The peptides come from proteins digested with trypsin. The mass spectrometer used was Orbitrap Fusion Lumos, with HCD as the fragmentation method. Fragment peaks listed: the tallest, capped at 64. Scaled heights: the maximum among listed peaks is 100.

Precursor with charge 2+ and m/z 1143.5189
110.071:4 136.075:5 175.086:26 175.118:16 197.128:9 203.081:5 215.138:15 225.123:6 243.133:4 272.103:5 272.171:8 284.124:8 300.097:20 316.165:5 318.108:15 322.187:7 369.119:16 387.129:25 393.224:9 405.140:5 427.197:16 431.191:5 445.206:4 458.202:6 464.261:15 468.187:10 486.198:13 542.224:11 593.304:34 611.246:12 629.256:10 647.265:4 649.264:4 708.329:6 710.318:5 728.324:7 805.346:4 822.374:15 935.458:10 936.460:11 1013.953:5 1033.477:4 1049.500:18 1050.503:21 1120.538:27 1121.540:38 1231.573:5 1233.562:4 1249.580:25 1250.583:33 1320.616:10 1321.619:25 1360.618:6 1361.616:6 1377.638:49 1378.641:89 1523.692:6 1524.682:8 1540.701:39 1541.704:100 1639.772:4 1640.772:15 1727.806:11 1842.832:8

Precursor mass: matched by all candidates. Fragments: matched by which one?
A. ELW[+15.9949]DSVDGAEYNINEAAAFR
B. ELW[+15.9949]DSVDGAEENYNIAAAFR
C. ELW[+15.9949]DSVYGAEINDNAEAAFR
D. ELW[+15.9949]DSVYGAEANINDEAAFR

D (ELW[+15.9949]DSVYGAEANINDEAAFR). b and y ions matched: 9 for A, 9 for B, 14 for C and 18 for D.

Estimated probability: 0.90
Peak assignments: 175.118 y1, 322.187 y2, 393.224 y3, 464.261 y4, 593.304 y5, 708.329 y6, 822.374 y7, 935.458 y8, 1049.500 y9, 1120.538 y10, 1249.580 y11, 1320.616 y12, 1377.638 y13, 1540.701 y14, 1639.772 y15, 243.133 b2, 445.206 b3, 647.265 b5, 805.346 y7-NH3, 1231.573 y11-H2O, 1360.618 y13-NH3, 225.123 b2-H2O, 427.197 b3-H2O, 542.224 b4-H2O, 629.256 b5-H2O, 728.324 b6-H2O, 215.138 a2, 316.165 int. LW[+15.9949], 318.108 int. W[+15.9949]D, 387.129 int. W[+15.9949]DS-H2O, 405.140 int. W[+15.9949]DS, 431.191 int. LW[+15.9949]D, 136.075 imm(Y), 936.460 y8 M+1, 1050.503 y9 M+1, 1250.583 y11 M+1, 1361.616 y13-NH3 M+1